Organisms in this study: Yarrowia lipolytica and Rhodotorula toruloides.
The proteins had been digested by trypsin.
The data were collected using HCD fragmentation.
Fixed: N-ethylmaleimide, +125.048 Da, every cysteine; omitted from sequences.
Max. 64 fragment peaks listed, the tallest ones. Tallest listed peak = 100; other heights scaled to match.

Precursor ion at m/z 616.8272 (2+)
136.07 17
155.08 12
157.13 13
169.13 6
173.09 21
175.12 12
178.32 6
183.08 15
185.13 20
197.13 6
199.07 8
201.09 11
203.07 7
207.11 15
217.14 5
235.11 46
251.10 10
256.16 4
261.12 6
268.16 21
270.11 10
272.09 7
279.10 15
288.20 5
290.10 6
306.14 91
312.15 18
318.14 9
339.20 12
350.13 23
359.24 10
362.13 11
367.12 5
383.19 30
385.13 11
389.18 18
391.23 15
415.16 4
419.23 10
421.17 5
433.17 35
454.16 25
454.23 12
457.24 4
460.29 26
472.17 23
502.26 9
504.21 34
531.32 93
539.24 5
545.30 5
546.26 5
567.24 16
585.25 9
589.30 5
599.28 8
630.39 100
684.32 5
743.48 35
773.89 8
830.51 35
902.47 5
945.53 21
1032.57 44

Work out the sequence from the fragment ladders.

The neutral mass of the precursor (m/z 616.8272, 2+) is 1231.640 Da.

y series, C-terminal end first, starting from the mass of water plus a proton (19.018):
y1 175.12: +156.10 = R
y2 288.20: +113.08 = L/I
y3 359.24: +71.04 = A
y4 460.29: +101.05 = T
y5 531.32: +71.03 = A
y6 630.39: +99.07 = V
y7 743.48: +113.09 = L/I
y8 830.51: +87.03 = S
y9 945.53: +115.02 = D
y10 1032.57: +87.04 = S
Going from the last y ion to the whole peptide (MH+): 200.08 = maybe A + E; order not shown

Reading, N- to C-terminus: (200.08 Da)SDSLVATALR (unresolved stretches are given as masses). Mass does not tell L from I, so L stands for either.

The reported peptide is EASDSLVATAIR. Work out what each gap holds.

200.08 = EA (calculated 200.080)
Its calculated mass is 1231.641 Da, and the precursor gives 1231.640.

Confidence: almost certain, 99%
Peak assignments: 157.13 (int(AI-28)) | 173.09 (a2) | 175.12 (y1) | 183.08 (b2-18) | 185.13 (int(AI)) | 201.09 (b2) | 203.07 (int(SD)) | 270.11 (b3-18) | 272.09 (int(SDS-18)) | 288.20 (y2) | 290.10 (int(SDS)) | 359.24 (y3) | 385.13 (b4-18) | 460.29 (y4) | 472.17 (b5-18) | 531.32 (y5) | 585.25 (b6-18) | 630.39 (y6) | 684.32 (b7-18) | 743.48 (y7) | 830.51 (y8) | 945.53 (y9) | 1032.57 (y10)